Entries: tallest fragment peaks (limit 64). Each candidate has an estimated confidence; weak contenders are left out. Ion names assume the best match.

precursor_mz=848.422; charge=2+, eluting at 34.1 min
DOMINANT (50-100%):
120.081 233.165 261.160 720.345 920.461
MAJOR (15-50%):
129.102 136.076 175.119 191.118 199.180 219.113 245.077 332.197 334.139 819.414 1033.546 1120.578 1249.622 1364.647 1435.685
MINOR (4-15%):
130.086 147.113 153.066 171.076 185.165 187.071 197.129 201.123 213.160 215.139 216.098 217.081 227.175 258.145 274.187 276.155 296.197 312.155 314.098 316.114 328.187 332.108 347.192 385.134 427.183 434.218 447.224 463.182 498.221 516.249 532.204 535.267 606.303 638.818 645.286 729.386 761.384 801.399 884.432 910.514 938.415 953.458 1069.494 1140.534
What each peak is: y1 +R at 175.119, y2 +V at 274.187, y3 +C(cam) at 434.218, y4 +T at 535.267, y5 +A at 606.303, y6 +N at 720.345, y7 +V at 819.414, y8 +T at 920.461, y9 +I at 1033.546, y10 +S at 1120.578, y11 +E at 1249.622, y12 +D at 1364.647, y13 +A at 1435.685, b2 +IF at 261.160, b3 +A at 332.197, b4 +D at 447.224, y7-H2O at 801.399, b6-H2O at 645.286, a2 at 233.165, internal AD at 187.071, internal FA-CO at 191.118, internal IT-H2O at 197.129, internal SI at 201.123, internal IT at 215.139, internal ES at 217.081, internal FA at 219.113, internal DE at 245.077, internal DES-H2O at 314.098, internal ADE at 316.114, internal DES at 332.108, internal FAD at 334.139, internal FADE at 463.182, Imm-F at 120.081
Proposed sequence: IFADESITVNATC(cam)VR
Estimated confidence: 99%
Modified residues: carbamidomethylation on C13
Calculated monoisotopic mass: 1694.8298 Da
Bond coverage: 13 of 14
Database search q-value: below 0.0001
Protein match: Aspartate-semialdehyde dehydrogenase (asd, B6EIW4)
Location: 224-238
Residues whose order the peaks leave open: I1-F2

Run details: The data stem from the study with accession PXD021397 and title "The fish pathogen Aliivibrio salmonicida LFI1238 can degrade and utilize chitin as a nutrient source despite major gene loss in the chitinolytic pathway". Sample origin: Aliivibrio salmonicida LFI1238. Experimental condition: strain: LFI1238; medium: minimal medium with 1% beta-chitin as sole carbon source; time: mid-exponential phase. Enzyme: trypsin. Instrument: Q Exactive, HCD.